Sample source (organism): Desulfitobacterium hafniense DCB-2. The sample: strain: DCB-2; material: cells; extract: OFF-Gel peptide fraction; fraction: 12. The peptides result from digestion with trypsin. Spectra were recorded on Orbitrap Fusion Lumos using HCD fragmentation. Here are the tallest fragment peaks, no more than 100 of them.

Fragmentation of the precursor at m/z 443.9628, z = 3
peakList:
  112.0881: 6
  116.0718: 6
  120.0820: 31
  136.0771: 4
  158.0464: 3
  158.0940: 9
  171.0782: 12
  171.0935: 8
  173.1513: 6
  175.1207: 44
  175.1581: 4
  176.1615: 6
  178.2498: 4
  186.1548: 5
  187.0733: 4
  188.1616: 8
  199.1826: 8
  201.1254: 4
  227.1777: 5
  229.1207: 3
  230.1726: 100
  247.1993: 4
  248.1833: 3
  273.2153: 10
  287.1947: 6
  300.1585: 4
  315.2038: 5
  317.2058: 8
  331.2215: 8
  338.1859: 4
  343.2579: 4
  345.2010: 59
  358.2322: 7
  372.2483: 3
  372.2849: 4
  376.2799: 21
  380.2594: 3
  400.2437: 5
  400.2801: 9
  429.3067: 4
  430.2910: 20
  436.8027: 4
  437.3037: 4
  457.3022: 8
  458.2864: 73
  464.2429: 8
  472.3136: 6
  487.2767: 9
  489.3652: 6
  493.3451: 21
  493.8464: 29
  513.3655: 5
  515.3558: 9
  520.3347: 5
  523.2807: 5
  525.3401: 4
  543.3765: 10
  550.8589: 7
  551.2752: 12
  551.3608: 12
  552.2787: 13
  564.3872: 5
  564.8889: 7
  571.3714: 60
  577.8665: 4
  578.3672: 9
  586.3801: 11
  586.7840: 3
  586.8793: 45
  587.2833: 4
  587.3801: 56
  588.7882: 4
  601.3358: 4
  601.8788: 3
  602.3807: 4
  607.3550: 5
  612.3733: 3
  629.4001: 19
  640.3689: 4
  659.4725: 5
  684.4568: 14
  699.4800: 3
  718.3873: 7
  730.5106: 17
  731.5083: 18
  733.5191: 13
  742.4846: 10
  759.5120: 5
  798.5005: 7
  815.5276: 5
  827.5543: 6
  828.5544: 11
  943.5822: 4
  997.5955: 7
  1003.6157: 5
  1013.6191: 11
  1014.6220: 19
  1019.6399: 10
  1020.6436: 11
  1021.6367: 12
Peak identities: Imm-R-NH3 112.0881; y(1)-NH3 158.0940; y(1) 175.1207; cleaved tag 230.1726; y(3)-NH3^2 315.2038; a(1) 317.2058; b(1) 345.2010; y(4)^2 380.2594; a(2) 430.2910; y(5)^2 436.8027; y(5)^2 13C 437.3037; b(2) 458.2864; y(6)^2 493.3451; y(2)-NH3 515.3558; a(3) 543.3765; b(3) 571.3714; y(3)-NH3 629.4001; b(4) 684.4568; y(4)-NH3 742.4846; y(4) 759.5120; b(5) 798.5005
Suggested sequence: [+229.1629]-DLLLNK[+229.1629]R
Conf.: 99%
Modifications: a TMT 6/10/11-plex tag on the N-terminus and a TMT 6/10/11-plex tag on K6; Bonds covered: 6 of 6; Protein match: Septicolysin (Dhaf_3591, B8FQS1); Protein positions: 84-90